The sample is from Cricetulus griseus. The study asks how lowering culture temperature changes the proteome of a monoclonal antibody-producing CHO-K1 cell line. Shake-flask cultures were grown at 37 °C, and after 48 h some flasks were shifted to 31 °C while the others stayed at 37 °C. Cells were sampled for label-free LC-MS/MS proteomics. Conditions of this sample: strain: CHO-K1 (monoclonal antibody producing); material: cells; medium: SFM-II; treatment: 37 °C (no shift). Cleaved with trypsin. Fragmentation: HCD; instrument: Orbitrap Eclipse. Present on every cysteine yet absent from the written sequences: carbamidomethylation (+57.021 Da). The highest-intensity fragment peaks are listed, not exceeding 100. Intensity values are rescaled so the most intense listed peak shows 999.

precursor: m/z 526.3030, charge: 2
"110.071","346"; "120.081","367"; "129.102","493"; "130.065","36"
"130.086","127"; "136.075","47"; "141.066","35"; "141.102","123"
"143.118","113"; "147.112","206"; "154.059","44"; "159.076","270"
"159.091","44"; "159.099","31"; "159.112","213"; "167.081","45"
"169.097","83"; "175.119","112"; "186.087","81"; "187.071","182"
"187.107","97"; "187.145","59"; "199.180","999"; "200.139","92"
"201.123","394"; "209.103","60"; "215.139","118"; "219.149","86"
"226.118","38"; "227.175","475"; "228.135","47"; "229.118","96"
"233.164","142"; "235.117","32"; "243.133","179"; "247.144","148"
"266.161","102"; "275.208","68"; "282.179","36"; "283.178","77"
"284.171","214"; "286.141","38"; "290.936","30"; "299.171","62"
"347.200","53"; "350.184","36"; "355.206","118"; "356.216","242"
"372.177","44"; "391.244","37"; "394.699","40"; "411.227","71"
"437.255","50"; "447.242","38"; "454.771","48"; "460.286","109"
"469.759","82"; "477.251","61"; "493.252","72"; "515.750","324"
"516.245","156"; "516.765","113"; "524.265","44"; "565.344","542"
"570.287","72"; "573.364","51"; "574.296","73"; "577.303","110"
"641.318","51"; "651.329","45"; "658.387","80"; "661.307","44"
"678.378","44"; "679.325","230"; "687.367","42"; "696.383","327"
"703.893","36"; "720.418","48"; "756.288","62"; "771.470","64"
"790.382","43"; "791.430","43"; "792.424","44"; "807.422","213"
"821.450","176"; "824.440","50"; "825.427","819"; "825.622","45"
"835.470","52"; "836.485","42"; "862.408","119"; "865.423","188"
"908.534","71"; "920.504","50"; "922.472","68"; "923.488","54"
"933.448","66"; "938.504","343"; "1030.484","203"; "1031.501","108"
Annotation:
147.112,y1
284.171,y2
355.206,y3
565.344,y5
283.178,y5 2+
696.383,y6
825.427,y7
938.504,y8
469.759,y8 2+
227.175,b2
356.216,b3
129.102,y1-H2O
130.086,y1-NH3
266.161,y2-H2O
807.422,y7-H2O
920.504,y8-H2O
199.180,a2
282.179,int PLA
110.071,imm. H
Top candidate: ILEMPLAHK 99%
Mods: none
Formula: C48H82N12O12S
Monoisotopic mass: 1050.5896 Da
Share of listed intensity explained: 44%
Backbone bonds with an ion: 7 of 8
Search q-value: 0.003
Peptide ends: one end was not made by the enzyme
Order not shown by the fragments: P5-L6